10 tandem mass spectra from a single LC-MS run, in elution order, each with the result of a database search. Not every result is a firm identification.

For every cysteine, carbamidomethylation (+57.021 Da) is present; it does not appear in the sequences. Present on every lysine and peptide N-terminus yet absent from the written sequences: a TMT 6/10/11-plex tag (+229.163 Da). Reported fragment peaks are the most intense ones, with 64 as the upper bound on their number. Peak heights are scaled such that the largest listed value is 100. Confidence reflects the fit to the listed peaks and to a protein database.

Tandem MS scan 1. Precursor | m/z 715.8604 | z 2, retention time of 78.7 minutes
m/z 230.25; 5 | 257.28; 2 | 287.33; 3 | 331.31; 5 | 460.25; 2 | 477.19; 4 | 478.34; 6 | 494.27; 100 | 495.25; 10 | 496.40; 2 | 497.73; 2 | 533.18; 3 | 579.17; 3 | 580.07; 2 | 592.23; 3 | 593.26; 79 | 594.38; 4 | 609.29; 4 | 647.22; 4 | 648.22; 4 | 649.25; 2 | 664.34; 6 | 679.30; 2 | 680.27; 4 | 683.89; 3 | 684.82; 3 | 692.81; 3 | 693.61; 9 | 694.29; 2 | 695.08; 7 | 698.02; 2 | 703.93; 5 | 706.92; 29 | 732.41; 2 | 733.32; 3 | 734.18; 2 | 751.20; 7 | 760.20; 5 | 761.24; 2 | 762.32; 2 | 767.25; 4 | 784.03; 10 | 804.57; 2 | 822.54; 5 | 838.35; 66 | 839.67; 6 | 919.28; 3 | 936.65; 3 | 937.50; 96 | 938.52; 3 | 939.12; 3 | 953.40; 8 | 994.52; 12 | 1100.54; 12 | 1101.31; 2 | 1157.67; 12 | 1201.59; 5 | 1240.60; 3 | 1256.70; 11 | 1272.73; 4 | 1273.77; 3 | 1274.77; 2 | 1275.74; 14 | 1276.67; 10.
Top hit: TFDASAN[Deamidated]GYVR
Estimated confidence: very high, 99%
Error: +1.5 ppm; Explained intensity: 75%; Observed mass: 1429.706 Da; Residues whose order the peaks leave open: none
Fragment ions:
494.27: y4
609.29: y5
680.27: y6
838.35: y8
953.40: y9
1100.54: y10
331.31: b1
478.34: b2
593.26: b3
664.34: b4
822.54: b6
937.50: b7
994.52: b8
1157.67: b9
1256.70: b10
592.23: y5-NH3
460.25: b2-H2O
733.32: b5-H2O
706.92: p-H2O++
495.25: y4 isotope
594.38: b3 isotope
734.18: b5-H2O isotope
938.52: b7 isotope

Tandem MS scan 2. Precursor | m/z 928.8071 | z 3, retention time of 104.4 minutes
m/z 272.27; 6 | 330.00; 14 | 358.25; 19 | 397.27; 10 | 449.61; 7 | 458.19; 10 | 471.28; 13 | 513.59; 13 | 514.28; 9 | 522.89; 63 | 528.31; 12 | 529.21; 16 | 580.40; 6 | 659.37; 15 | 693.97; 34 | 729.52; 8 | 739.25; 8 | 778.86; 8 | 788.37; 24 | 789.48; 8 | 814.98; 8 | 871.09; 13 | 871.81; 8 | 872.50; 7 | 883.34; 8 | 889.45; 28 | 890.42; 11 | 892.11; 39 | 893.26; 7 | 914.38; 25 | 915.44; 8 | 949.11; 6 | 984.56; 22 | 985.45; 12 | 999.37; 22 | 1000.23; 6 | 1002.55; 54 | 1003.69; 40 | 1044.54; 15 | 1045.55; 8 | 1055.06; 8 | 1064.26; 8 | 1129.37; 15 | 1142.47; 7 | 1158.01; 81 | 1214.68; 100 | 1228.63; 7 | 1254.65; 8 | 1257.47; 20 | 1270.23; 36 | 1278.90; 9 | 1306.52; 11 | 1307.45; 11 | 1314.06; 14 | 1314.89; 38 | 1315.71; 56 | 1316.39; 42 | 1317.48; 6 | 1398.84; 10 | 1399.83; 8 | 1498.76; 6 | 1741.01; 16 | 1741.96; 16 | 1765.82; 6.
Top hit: QLGMETLPGLEVQDEQ[Deamidated]QETRPR
Estimated confidence: low, 50%
Not ruled out: QLGMETLPGLEVQDEQQ[Deamidated]ETRPR - low, 45%
Observed mass: 2783.399 Da
Fragment ions (best match):
272.27: y2
529.21: y4
458.19: y7++
1044.54: y8
522.89: y8++
580.40: y9++
693.97: y11++
814.98: y13++
892.11: y15++
999.37: y17++
1129.37: y19++
1158.01: y20++
358.25: b1
471.28: b2
528.31: b3
659.37: b4
788.37: b5
889.45: b6
1002.55: b7
1398.84: b11
1741.01: b14
871.09: b14++
1064.26: b17++
1257.47: b20++
1142.47: y9-NH3
1498.76: y12-NH3
1765.82: y15-NH3
872.50: b6-NH3
984.56: b7-H2O
789.48: b5 isotope
890.42: b6 isotope
985.45: b7-H2O isotope
1003.69: b7 isotope
1045.55: y8 isotope
1399.83: b11 isotope
1741.96: b14 isotope

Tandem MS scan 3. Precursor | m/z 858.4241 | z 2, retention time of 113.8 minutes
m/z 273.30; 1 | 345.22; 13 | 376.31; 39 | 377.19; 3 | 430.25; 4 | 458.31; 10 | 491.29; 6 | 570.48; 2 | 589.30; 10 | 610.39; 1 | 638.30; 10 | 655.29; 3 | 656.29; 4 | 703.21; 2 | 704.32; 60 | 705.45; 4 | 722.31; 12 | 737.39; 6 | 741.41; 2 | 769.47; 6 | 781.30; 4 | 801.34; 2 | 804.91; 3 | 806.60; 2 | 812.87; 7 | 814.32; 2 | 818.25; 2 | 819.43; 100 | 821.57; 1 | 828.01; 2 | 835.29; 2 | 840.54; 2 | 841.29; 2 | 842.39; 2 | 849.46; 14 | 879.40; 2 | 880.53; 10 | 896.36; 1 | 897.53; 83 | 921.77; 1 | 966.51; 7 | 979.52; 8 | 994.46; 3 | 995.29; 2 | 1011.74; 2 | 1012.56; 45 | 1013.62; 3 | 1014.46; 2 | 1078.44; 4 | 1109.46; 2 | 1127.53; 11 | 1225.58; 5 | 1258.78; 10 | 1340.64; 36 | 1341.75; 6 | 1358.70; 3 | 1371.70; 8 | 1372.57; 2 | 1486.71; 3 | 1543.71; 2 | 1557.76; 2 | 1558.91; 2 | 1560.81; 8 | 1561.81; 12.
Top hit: DIMDN[Deamidated]CVFDK
Estimated confidence: very high, 99%
Error: +1.4 ppm; Explained intensity: 82%; Observed mass: 1714.834 Da; Residues whose order the peaks leave open: none
Fragment ions:
376.31: y1
491.29: y2
638.30: y3
737.39: y4
897.53: y5
1012.56: y6
1127.53: y7
1258.78: y8
1371.70: y9
345.22: b1
458.31: b2
589.30: b3
704.32: b4
819.43: b5
979.52: b6
1078.44: b7
1225.58: b8
1340.64: b9
879.40: y5-H2O
880.53: y5-NH3
994.46: y6-H2O
801.34: b5-H2O
430.25: a2
849.46: p-H2O++
377.19: y1 isotope
705.45: b4 isotope
995.29: y6-H2O isotope
1013.62: y6 isotope
1341.75: b9 isotope
1372.57: y9 isotope

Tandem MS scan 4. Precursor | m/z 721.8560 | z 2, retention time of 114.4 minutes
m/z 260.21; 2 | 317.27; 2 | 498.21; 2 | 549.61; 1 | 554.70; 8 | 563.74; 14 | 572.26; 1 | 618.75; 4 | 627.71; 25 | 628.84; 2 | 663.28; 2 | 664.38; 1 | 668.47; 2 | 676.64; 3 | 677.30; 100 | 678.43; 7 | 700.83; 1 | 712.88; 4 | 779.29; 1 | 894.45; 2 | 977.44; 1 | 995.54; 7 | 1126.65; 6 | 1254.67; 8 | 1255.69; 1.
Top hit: LTGDYDTMQVA
Estimated confidence: high, 90%
Error: +0.9 ppm; Explained intensity: 14%; Observed mass: 1441.697 Da; Peptide ends: one end was not made by the enzyme; Residues whose order the peaks leave open: L1-D6, V10-A11
Fragment ions:
317.27: y3
894.45: b6
995.54: b7
1126.65: b8
1254.67: b9
712.88: p-H2O++
1255.69: b9 isotope

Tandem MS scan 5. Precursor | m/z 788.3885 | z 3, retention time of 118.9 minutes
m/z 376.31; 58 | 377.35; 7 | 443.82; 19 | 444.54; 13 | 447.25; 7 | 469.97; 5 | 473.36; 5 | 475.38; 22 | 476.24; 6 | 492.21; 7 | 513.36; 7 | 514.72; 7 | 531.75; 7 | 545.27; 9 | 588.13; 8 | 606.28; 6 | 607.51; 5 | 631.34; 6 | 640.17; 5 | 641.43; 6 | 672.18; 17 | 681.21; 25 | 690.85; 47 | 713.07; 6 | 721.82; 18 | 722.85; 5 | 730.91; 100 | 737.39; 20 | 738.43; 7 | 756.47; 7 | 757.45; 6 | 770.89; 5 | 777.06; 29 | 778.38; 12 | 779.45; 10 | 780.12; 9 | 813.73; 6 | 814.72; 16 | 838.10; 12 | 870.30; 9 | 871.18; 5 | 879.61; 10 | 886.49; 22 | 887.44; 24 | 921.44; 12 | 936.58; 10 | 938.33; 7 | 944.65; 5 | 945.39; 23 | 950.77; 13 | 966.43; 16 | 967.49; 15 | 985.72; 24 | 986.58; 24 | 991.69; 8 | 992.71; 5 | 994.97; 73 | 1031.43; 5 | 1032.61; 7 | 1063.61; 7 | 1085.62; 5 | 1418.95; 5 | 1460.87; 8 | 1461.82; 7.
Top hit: YVSGTPSPMQ[Deamidated]FCGDMVK
Estimated confidence: high, 85%
Error: +1.0 ppm; Explained intensity: 29%; Observed mass: 2362.144 Da; Residues whose order the peaks leave open: Y1-V2, S3-T5, P6-S7, P8-Q10, G13-D14
Fragment ions:
376.31: y1
475.38: y2
606.28: y3
778.38: y5
938.33: y6
1085.62: y7
721.82: y10++
936.58: y15++
492.21: b2
737.39: b5
879.61: b14++
945.39: b15++
756.47: y11-H2O++
870.30: b14-H2O++
921.44: b7 or y6-NH3
985.72: b16-H2O++ or y16++
377.35: y1 isotope
476.24: y2 isotope
738.43: b5 isotope

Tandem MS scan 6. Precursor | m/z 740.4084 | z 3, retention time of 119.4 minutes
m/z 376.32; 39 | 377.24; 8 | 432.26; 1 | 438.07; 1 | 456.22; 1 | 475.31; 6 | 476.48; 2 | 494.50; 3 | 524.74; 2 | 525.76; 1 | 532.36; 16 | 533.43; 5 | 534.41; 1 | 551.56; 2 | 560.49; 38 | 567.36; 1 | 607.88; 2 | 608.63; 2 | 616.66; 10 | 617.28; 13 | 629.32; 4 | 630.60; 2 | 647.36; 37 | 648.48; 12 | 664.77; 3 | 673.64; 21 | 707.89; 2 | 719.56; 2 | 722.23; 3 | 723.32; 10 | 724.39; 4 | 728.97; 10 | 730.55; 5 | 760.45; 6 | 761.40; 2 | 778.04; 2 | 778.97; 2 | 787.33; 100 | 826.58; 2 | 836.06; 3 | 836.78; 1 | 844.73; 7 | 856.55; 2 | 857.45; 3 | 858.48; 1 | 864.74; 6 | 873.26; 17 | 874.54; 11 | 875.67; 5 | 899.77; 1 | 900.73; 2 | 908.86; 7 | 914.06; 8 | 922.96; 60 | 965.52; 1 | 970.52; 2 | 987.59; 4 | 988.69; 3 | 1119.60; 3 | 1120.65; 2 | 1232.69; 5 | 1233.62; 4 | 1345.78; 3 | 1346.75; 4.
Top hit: SN[Deamidated]QYPNNALLNIDGVK
Estimated confidence: moderate, 75%
Not ruled out: SNQ[Deamidated]YPNNALLNIDGVK - very low, 15%
Observed mass: 2218.203 Da
Fragment ions (best match):
376.32: y1
475.31: y2
532.36: y3
647.36: y4
760.45: y5
874.54: y6
987.59: y7
494.50: y7++
432.26: b2
723.32: b4
1119.60: b8
560.49: b8++
1232.69: b9
617.28: b9++
1345.78: b10
673.64: b10++
730.55: b11++
787.33: b12++
873.26: b14++
922.96: b15++
629.32: y4-H2O
857.45: y6-NH3
778.04: b12-H2O++
377.24: y1 isotope
476.48: y2 isotope
533.43: y3 isotope
648.48: y4 isotope
724.39: b4 isotope
761.40: y5 isotope
858.48: y6-NH3 isotope
875.67: y6 isotope
988.69: y7 isotope
1120.65: b8 isotope
1233.62: b9 isotope

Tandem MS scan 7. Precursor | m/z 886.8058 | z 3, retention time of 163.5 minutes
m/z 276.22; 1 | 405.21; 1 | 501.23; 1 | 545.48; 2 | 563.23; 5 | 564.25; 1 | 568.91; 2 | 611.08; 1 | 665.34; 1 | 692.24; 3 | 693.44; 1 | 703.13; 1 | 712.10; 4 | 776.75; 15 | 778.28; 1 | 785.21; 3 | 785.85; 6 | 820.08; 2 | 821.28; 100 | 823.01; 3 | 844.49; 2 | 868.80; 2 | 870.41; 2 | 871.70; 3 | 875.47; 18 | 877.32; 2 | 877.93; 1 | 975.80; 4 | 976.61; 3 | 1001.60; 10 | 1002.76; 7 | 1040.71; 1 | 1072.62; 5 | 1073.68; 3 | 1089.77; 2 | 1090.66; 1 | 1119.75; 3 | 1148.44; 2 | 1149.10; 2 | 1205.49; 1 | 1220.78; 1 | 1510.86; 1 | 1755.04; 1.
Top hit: VTANTFIIM[Oxidation]DSFALPVEGTETR via the M+1 peak
Estimated confidence: high, 85%
Explained intensity: 21%; Observed mass: 2657.396 Da (M+1 peak); Residues whose order the peaks leave open: V1-I7, I8-A13, L14-V16, G18-T19, T21-R22
Fragment ions:
276.22: y2
405.21: y3
563.23: y5
692.24: y6
1001.60: y9
976.61: b7
870.41: y8-H2O
776.75: y14-NH3++
564.25: y5 isotope
1002.76: y9 isotope

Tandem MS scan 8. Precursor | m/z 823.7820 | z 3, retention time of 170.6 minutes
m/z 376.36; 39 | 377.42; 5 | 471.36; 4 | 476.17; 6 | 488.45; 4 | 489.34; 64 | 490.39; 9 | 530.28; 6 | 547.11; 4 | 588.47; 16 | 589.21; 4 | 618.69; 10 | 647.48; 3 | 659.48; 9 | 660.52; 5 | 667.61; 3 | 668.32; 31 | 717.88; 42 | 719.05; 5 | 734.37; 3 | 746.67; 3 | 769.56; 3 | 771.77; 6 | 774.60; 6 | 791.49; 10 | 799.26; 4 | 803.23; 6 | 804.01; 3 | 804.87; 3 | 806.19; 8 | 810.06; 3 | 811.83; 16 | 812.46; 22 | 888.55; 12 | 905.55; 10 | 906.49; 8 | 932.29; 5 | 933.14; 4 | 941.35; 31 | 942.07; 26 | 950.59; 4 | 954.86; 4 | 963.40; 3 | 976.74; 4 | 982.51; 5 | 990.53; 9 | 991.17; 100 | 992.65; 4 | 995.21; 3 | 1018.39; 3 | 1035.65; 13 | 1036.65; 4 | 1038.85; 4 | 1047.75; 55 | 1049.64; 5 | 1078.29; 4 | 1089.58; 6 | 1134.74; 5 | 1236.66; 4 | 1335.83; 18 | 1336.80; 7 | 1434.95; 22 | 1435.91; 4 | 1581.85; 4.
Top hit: TSNN[Deamidated]VIDDFVVFNDAVLK
Estimated confidence: low, 50%
Not ruled out: TSN[Deamidated]NVIDDFVVFNDAVLK - low, 50%
Observed mass: 2468.324 Da
Fragment ions (best match):
376.36: y1
489.34: y2
588.47: y3
659.48: y4
774.60: y5
888.55: y6
1035.65: y7
1134.74: y8
806.19: y12++
647.48: b4
1089.58: b8
1236.66: b9
618.69: b9++
1335.83: b10
668.32: b10++
1434.95: b11
717.88: b11++
1581.85: b12
791.49: b12++
941.35: b15++
991.17: b16++
1047.75: b17++
471.36: y2-H2O
377.42: y1 isotope
490.39: y2 isotope
1036.65: y7 isotope
1336.80: b10 isotope
1435.91: b11 isotope

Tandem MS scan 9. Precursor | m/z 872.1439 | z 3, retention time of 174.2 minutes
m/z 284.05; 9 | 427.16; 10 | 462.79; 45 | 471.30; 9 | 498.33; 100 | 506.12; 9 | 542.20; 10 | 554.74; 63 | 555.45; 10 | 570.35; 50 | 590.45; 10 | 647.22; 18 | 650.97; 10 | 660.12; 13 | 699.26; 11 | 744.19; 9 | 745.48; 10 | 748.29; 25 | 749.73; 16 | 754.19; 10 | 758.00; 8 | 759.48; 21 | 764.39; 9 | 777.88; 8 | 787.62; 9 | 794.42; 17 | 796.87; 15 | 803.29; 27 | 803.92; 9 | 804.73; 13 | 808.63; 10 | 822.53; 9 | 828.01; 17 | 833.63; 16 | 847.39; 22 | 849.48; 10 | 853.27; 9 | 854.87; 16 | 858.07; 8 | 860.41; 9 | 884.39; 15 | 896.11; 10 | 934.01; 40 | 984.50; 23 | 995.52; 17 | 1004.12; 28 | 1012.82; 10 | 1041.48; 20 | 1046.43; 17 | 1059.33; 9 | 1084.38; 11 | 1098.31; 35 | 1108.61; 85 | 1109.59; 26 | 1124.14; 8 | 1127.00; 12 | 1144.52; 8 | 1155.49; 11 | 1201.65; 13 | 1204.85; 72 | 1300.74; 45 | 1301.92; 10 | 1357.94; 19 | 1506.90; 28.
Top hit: AVAVPADAALPTGGAYLVTGGLGGVGM
Estimated confidence: high, 90%
Error: +2.3 ppm; Explained intensity: 55%; Observed mass: 2613.410 Da; Peptide ends: one end was not made by the enzyme; Residues whose order the peaks leave open: A1-A3, P5-A8, P11-Y16, G23-V25, G26-M27
Fragment ions:
647.22: y8
748.29: y9
847.39: y10
471.30: b3
570.35: b4
462.79: b8++
995.52: b9
498.33: b9++
1108.61: b10
554.74: b10++
828.01: b16++
884.39: b17++
934.01: b18++
984.50: b19++
1041.48: b21++
1098.31: b22++
1204.85: b25++
1004.12: b20-H2O++
1109.59: b10 isotope

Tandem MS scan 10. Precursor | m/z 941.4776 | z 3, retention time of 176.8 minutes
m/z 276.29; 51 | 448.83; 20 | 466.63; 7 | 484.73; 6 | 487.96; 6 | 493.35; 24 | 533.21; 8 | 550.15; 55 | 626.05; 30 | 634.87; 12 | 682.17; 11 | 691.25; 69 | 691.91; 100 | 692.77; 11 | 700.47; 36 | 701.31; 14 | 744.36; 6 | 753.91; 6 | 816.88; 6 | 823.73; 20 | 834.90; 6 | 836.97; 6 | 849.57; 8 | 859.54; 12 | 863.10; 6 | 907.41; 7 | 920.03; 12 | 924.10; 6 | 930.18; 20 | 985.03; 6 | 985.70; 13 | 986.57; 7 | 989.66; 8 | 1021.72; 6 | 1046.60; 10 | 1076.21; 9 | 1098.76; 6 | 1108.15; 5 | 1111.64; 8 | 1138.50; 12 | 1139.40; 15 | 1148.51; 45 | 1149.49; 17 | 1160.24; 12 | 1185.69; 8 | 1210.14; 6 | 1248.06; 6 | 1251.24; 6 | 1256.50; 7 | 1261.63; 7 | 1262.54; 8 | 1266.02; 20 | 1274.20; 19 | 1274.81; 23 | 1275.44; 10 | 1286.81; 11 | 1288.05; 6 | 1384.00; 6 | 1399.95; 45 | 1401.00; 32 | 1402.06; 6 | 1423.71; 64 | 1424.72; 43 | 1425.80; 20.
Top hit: VISNLTGAISTLPSTPETFMEGAPC
Estimated confidence: high, 90%
Error: +1.0 ppm; Explained intensity: 39%; Observed mass: 2821.411 Da; Peptide ends: one end was not made by the enzyme; Residues whose order the peaks leave open: V1-A8, P13-T15, P16-M20, G22-A23, P24-C25
Fragment ions:
276.29: y2
533.21: y5
1138.50: y10
1423.71: y13
985.70: b8
493.35: b8++
1098.76: b9
550.15: b9++
1185.69: b10
1286.81: b11
1399.95: b12
700.47: b12++
1210.14: b21++
1274.20: b23++
986.57: b8 isotope
1401.00: b12 isotope
1424.72: y13 isotope

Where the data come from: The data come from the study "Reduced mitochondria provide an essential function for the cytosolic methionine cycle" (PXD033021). The origin of the sample is Paratrimastix pyriformis. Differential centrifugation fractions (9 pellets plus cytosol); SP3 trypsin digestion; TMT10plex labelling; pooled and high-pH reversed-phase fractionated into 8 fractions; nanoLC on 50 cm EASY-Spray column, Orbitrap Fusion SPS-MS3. Sample conditions: material: cells; tmt channels: differential centrifugation subcellular fractions (LOPIT). The enzyme used for digestion was trypsin. The measurements used Orbitrap Fusion as the mass spectrometer and CID for fragmentation. Fragment m/z values are accurate only to about 0.5.